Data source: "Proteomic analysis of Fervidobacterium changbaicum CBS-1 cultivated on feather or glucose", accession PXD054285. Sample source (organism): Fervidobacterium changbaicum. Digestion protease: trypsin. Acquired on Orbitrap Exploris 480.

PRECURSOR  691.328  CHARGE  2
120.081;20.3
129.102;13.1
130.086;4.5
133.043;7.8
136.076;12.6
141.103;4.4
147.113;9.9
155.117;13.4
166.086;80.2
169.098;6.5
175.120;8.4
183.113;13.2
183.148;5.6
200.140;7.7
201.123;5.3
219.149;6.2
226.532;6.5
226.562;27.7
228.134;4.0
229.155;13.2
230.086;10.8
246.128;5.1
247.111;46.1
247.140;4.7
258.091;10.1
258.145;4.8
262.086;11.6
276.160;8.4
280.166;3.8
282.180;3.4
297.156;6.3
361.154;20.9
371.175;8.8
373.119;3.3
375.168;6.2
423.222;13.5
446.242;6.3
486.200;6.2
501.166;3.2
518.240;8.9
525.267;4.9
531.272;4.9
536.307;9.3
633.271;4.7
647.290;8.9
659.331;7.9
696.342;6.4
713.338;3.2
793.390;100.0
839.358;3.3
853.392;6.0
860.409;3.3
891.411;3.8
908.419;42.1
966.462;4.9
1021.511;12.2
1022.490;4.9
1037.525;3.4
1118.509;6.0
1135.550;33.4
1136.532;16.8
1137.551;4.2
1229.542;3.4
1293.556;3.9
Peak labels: 120.08 is imm. F; 129.10 is y1-H2O; 130.09 is y1-NH3; 133.04 is imm. C(cam); 147.11 is y1; 183.11 is b2-CH4SO; 200.14 is internal NI-CO; 228.13 is internal NI; 247.11 is b2; 258.09 is internal PC(cam); 258.15 is y2-H2O; 262.09 is internal M(ox)N; 297.16 is b3-CH4SO; 361.15 is b3; 371.18 is internal PC(cam)L; 373.12 is internal DPC(cam); 375.17 is internal M(ox)NI; 423.22 is y3; 486.20 is internal IDPC(cam); 518.24 is internal PC(cam)LF; 525.27 is b5-CH4SO; 536.31 is y4; 659.33 is prec-CH4SO 2+; 696.34 is y5; 793.39 is y6; 908.42 is y7; 1021.51 is y8; 1118.51 is y9-NH3; 1135.55 is y9
First choice: VM(ox)NIDPC(cam)LFEK
Match confidence: 0.99
Modified residues: oxidation on M2 and carbamidomethylation on C7
Theoretical neutral mass: 1380.6418 Da
Backbone bonds with an ion: 8 of 10
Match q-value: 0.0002
Source protein: DUF4438 domain-containing protein (CBS1_09880, A0AAE5XDD6)
Protein positions: 158-168
Measured neutral mass: 1380.641 Da